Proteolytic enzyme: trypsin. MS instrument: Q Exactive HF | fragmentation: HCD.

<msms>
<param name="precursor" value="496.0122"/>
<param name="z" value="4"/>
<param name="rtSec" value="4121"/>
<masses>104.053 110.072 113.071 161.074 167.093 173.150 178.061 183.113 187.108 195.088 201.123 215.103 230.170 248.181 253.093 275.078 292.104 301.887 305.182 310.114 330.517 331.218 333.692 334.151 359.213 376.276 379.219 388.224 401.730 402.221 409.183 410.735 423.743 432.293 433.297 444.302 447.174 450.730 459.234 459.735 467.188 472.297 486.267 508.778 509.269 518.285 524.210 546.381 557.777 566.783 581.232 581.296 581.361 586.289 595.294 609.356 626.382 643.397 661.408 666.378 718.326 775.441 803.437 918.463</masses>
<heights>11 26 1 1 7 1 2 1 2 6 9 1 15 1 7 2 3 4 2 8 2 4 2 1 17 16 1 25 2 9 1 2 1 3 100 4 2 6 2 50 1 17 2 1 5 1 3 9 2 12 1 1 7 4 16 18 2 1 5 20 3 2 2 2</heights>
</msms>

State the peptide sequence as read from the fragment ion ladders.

The precursor ion at m/z 496.0122 carries charge 4+, so its neutral mass is 1980.020 Da.

Take water plus a proton (19.018) as the start and read the y series from the C-terminus:
y1 376.276: +357.258 = K(+229.16)
y2 433.297: +57.021 = G
y3 546.381: +113.084 = L/I
y4 661.408: +115.027 = D
Intact peptide (MH+) less the final y ion: 1319.62 = a stretch that the mass alone does not identify

b ions read from the N-terminal end; the starting point is a proton (1.007):
b1 359.213: +358.206 = E with the terminal +229.16
b2 472.297: +113.084 = L/I
b3 609.356: +137.059 = H
b4 666.378: +57.022 = G
b5 803.437: +137.059 = H
b6 918.463: +115.026 = D

b 918.463 plus y 661.408 differs from the neutral mass plus two protons by 402.16 = a stretch that the mass alone does not identify

From these steps alone: (tmt)-ELHGHD[402.16]DLGK(tmt). L = Leu or Ile.

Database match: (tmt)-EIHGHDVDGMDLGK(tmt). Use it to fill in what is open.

402.16: VDGM, 402.157 by calculation
Peptide mass: 1980.014 Da (calculated).

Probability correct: 99%
Peak annotations: 104.053 is imm(M); 110.072 is imm(H); 167.093 is int. HG-CO; 187.108 is int. DV-CO; 195.088 is int. HG; 215.103 is int. DV; 230.170 is intact tag; 253.093 is int. HD; 305.182 is b3(2+); 310.114 is int. GHD; 331.218 is a1; 333.692 is b4(2+); 359.213 is b1; 376.276 is y1; 402.221 is b5(2+); 409.183 is int. GHDV; 433.297 is y2; 444.302 is a2; 447.174 is int. HGHD; 450.730 is b6-H2O(2+); 459.735 is b6(2+); 467.188 is int. HDVD; 472.297 is b2; 509.269 is b7(2+); 546.381 is y3; 557.777 is b8-H2O(2+); 566.783 is b8(2+); 581.361 is a3; 586.289 is b9-H2O(2+); 595.294 is b9(2+); 609.356 is b3; 643.397 is y4-H2O; 661.408 is y4; 666.378 is b4; 718.326 is b11(2+); 775.441 is a5; 803.437 is b5; 918.463 is b6